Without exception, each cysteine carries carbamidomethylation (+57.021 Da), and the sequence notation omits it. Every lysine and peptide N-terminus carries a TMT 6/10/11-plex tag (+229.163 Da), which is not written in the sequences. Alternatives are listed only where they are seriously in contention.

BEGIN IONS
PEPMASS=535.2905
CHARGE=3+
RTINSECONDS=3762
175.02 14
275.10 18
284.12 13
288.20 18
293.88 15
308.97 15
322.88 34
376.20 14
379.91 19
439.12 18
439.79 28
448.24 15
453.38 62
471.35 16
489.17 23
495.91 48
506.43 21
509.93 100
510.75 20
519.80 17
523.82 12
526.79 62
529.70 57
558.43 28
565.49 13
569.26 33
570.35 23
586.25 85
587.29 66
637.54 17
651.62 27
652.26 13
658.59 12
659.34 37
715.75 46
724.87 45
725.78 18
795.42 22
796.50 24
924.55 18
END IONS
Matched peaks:
  175.02 y1 +R
  489.17 y3 +WQ
  586.25 y4 +P
  293.88 y4++
  322.88 b3++ +REE
  379.91 b4++ +N
  453.38 b5++ +F
  509.93 b6++ +L
  558.43 b7++ +P
  651.62 b8++ +W
  715.75 b9++ +Q
  529.70 precursor-H2O+++
Possible peptides:
1) REENFLPWQR (99%)
PTMs: only the fixed ones
Formula: C70[13C]4H111N20[15N]O19
Theoretical neutral mass: 1602.8470 Da
Error: +1.7 ppm
Intensity explained: 43%
Bonds covered: 7 of 9
Taxon: Homo sapiens
Order not fixed by the main ion series: R1-E3

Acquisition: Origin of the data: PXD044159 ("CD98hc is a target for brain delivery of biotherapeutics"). Organism of origin: Homo sapiens. The study engineers an Fc-based transport vehicle binding CD98hc (SLC3A2) to carry antibodies across the blood-brain barrier, and characterises its kinetics and biodistribution in knock-in mice and cynomolgus monkeys. These runs are TMT-multiplexed proteomics of isolated brain vessels (capillaries), likely used to profile membrane transporter targets such as CD98hc at the blood-brain barrier. The runs are two TMT sets, each split into 8 high-pH fractions. Digested with trypsin. Instrument: Orbitrap Fusion (fragmentation by CID). MS2 resolution: low (0.5 m/z tolerance).